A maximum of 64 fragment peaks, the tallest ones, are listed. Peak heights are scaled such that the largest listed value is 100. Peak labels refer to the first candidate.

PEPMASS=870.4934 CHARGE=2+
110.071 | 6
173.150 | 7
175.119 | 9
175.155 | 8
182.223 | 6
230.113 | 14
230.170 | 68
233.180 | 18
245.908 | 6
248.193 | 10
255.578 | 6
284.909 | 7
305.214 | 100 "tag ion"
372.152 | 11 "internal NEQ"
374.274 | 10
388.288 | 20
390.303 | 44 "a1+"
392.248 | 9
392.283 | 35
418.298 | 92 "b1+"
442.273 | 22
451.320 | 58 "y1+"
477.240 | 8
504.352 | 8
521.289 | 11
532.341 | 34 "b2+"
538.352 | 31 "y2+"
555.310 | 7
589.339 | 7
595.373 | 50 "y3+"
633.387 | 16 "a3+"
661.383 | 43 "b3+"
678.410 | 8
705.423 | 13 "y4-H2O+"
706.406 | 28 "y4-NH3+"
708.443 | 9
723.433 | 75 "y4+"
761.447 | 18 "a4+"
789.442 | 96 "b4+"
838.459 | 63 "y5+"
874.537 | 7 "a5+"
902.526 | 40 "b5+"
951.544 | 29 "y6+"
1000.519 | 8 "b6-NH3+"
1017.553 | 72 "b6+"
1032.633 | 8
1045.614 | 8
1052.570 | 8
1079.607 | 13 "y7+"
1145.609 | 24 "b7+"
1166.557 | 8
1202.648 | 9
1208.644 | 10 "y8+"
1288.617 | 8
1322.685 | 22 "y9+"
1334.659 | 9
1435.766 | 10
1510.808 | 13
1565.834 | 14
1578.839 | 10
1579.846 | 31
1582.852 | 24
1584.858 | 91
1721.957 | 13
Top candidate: (+304.21)-INEQIDQGSK(+304.21)
Estimated probability: 0.99
Modifications: a TMTpro tag on the N-terminus and a TMTpro tag on K10
Error: +0.7 ppm
Matched intensity: 63%
Bond coverage: 9 of 9
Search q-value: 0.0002
Protein match: Microtubule-actin cross-linking factor 1, isoforms 6/7 (Macf1, Q69ZZ9)
Protein positions: 44-53
Protein's organism: Mus musculus
Neutral mass: 1738.972 Da
Order taken from the database: none

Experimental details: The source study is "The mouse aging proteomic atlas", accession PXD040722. Sample organism: Mus musculus. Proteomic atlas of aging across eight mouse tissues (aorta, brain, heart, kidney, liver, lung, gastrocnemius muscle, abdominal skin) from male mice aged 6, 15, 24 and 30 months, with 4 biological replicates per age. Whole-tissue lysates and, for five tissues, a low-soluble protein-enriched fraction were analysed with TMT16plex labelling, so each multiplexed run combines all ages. Sample details: strain: C57BL/6J; genotype: wild type; mixed in run: ages 6, 15, 24 and 30 months. Protein cleavage by trypsin. MS/MS acquired on Orbitrap Fusion Lumos.